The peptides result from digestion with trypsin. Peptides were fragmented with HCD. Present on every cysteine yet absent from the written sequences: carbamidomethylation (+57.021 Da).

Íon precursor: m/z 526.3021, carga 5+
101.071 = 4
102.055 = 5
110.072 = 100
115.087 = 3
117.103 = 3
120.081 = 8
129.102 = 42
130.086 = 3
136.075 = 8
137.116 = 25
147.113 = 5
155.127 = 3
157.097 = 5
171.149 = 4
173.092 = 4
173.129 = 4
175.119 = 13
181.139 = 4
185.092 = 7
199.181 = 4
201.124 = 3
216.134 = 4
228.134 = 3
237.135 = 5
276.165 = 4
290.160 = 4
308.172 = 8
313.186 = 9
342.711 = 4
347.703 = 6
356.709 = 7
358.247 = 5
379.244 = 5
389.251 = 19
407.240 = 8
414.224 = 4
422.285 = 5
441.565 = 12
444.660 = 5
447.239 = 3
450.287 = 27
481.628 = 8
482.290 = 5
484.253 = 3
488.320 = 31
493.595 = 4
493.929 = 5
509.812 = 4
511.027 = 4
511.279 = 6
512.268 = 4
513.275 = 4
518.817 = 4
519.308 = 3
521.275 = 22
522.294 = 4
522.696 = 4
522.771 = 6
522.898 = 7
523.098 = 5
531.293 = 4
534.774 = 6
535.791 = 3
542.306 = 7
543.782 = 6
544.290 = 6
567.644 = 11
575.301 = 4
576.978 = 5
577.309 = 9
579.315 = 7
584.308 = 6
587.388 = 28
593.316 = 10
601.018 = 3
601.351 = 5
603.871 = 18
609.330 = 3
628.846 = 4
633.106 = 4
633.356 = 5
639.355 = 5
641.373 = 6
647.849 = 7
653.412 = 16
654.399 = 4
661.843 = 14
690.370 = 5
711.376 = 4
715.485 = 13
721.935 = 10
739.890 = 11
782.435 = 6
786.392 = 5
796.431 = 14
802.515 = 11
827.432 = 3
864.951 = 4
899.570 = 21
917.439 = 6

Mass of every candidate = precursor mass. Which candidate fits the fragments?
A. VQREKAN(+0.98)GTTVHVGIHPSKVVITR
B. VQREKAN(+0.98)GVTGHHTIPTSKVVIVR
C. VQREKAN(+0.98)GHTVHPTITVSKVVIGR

Best fit: A
Tally of matched b and y ions: 35 for A, 9 for B and 9 for C.

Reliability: near certain
Annotation:
y1 175.119
y2 276.165
y3 389.251
y4 488.320
y5 587.388
y6 715.485
y6^2+ 358.247
y7 802.515
y8 899.570
y8^2+ 450.287
y9^2+ 518.817
y11^2+ 603.871
y12^2+ 653.412
y13^2+ 721.935
y13^3+ 481.628
y17^3+ 601.018
y18^3+ 639.355
b2 228.134
b4 513.275
b5 641.373
b6^2+ 356.709
b7 827.432
b7^2+ 414.224
b10^2+ 543.782
b11^2+ 593.316
b12^2+ 661.843
b12^3+ 441.565
b13^2+ 711.376
b14^2+ 739.890
b14^3+ 493.595
b15^2+ 796.431
b15^3+ 531.293
b16^2+ 864.951
b16^3+ 576.978
b17^3+ 609.330
y9-H2O^2+ 509.812
b6-H2O^2+ 347.703
b9-H2O^2+ 484.253
b10-H2O^2+ 534.774
b11-H2O^2+ 584.308
parent-H2O^5+ 522.696
parent-NH3^5+ 522.898
internal-VG-CO 129.102
internal-VG 157.097
internal-TV-CO 173.129
internal-PS 185.092
internal-TV 201.124
internal-SK 216.134
internal-VH 237.135
internal-GIH 308.172
internal-PSK 313.186
internal-HVGI 407.240
internal-QREK 542.306
imm Q 101.071
imm E 102.055
imm H 110.072
b14^3+ isotope 493.929
parent-NH3^5+ isotope 523.098
b16^3+ isotope 577.309
y17^3+ isotope 601.351